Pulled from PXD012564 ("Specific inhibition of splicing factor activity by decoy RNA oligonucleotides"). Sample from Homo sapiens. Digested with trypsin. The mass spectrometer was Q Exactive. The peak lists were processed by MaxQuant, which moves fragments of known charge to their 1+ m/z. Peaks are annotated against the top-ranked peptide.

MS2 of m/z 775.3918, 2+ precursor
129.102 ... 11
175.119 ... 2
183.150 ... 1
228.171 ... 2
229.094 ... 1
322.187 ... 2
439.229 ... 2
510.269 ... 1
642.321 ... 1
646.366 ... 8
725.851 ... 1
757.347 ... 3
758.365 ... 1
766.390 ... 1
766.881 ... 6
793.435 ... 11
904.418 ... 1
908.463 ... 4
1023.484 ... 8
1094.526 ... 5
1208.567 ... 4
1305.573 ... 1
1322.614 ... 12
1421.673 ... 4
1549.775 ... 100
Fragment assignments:
175.12: y1 +R
322.19: y2 +F
646.37: y5 +PNL
793.44: y6 +F
908.46: y7 +D
1023.48: y8 +D
1094.53: y9 +A
1208.57: y10 +N
1322.61: y11 +N
1421.67: y12 +V
228.17: b2 +KV
642.32: b6
757.35: b7 +D
904.42: b8 +F
439.23: b4-NH3
510.27: b5-NH3
766.39: precursor-H2O 2+
766.88: precursor-NH3 2+
1549.78: precursor
229.09: int. NN
Rank 1: KVNNADDFPNLFR
Confidence in the match: high, 99%
Also possible: n/a
PTMs: none
Molecular formula: C69H104N20O21
Bonds covered: 10 of 12
Source protein: Acetyl-CoA carboxylase 1 (ACACA, Q13085)
Protein positions: 323-335
Species: Homo sapiens
Order not fixed by the main ion series: P9-L11